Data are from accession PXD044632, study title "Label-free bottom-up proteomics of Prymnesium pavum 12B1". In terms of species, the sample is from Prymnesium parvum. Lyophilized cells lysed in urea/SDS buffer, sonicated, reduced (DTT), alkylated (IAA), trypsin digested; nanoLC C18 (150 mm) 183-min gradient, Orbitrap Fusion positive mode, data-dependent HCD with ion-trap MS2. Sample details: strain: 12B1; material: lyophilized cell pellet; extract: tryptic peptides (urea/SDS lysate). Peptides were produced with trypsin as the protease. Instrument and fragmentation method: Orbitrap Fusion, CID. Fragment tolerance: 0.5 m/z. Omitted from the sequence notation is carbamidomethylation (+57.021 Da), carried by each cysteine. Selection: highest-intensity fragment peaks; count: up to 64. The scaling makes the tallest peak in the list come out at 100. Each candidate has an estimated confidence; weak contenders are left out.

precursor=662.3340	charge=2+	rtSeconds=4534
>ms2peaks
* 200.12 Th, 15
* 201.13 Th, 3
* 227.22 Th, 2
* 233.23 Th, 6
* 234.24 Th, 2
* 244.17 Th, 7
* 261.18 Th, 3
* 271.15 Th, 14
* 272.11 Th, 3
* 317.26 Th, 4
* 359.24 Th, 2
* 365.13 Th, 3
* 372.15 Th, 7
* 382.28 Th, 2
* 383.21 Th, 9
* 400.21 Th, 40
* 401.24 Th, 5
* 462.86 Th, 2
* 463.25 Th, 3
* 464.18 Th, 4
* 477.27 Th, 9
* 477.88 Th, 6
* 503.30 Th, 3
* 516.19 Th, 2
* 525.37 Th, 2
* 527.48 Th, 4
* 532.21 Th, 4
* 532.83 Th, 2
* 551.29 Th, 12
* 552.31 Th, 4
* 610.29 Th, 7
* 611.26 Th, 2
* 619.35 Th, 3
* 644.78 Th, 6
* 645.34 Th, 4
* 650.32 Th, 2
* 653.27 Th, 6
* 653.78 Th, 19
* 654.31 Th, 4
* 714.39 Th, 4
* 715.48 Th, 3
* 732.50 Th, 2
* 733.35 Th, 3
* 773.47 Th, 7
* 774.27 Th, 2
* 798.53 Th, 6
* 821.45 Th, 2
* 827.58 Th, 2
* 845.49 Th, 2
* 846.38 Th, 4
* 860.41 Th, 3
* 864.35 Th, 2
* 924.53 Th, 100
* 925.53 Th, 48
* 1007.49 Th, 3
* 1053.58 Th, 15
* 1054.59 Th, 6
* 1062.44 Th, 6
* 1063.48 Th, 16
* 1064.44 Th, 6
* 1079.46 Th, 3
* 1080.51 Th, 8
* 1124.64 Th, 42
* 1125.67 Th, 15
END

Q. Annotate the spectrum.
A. 200.12 (b2) | 271.15 (b3) | 317.26 (y3) | 372.15 (a4) | 382.28 (b4-H2O) | 383.21 (b4-NH3) | 400.21 (b4) | 401.24 (b4 isotope) | 464.18 (y4) | 527.48 (y9++) | 551.29 (y5) | 552.31 (y5 isotope) | 610.29 (b6) | 611.26 (b6 isotope) | 714.39 (y6) | 773.47 (b7) | 860.41 (b8) | 924.53 (y8) | 925.53 (y8 isotope) | 1007.49 (b9) | 1053.58 (y9) | 1054.59 (y9 isotope) | 1124.64 (y10) | 1125.67 (y10 isotope)

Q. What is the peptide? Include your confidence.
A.
1. AQAEPLYSFAAR [very high]

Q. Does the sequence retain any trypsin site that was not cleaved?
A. The peptide contains none.

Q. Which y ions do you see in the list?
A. y3, y4, y5, y6, y8, y9 and y10.

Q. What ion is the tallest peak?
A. m/z 924.53 is due to y8, that is, the last 8 residues (PLYSFAAR), charge 1+.